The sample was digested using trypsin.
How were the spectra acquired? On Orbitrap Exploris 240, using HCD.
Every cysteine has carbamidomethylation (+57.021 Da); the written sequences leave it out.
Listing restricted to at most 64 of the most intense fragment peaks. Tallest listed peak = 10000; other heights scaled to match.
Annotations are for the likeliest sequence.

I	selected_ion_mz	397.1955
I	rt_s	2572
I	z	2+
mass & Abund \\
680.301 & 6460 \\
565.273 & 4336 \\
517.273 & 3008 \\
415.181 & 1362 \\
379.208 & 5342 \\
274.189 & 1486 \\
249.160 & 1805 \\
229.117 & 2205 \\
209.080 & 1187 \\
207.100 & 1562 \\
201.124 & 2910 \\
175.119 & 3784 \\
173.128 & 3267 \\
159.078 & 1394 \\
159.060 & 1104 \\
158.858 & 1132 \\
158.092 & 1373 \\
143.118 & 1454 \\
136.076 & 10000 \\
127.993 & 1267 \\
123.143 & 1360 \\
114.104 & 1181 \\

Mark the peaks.
158.09: y1-NH3
175.12: y1
201.12: a2
229.12: b2
379.21: y3
415.18: b4
565.27: y5
680.30: y6

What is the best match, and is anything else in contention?
1. IDADGFR [95%]